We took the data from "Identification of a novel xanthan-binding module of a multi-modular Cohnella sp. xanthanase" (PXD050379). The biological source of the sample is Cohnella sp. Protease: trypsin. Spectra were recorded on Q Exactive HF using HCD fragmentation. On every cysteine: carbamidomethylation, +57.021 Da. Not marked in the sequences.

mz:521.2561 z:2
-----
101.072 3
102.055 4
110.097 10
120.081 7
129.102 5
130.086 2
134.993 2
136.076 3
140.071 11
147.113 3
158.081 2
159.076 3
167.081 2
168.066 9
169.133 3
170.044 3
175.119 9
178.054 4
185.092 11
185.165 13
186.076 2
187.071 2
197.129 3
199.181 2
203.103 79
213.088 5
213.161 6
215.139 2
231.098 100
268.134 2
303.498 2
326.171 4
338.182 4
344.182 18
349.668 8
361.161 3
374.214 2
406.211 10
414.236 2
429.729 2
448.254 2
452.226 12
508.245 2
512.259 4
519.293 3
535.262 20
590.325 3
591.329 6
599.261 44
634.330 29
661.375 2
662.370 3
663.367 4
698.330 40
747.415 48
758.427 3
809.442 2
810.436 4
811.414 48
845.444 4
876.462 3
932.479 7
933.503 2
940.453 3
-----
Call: TELVM[Oxidation]NYR (0.99)
Mods: oxidation on M5
Precursor error: +1.5 ppm
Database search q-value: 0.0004
Source protein: Peptide ABC transporter substrate-binding protein (KB449_21935, A0ABT6TL90)
Location: 55-62
Neutral mass: 1040.498 Da
Residues the ladder does not order: none
Annotated peaks:
* 175.12 = y1
* 338.18 = y2
* 452.23 = y3
* 599.26 = y4
* 698.33 = y5
* 349.67 = y5++
* 811.41 = y6
* 406.21 = y6++
* 940.45 = y7
* 231.10 = b2
* 344.18 = b3
* 535.26 = y4-CH4SO
* 634.33 = y5-CH4SO
* 747.42 = y6-CH4SO
* 374.21 = y6-CH4SO++
* 876.46 = y7-CH4SO
* 213.09 = b2-H2O
* 326.17 = b3-H2O
* 203.10 = a2
* 185.17 = int. LV-CO
* 213.16 = int. LV
* 102.06 = imm(E)
* 136.08 = imm(Y)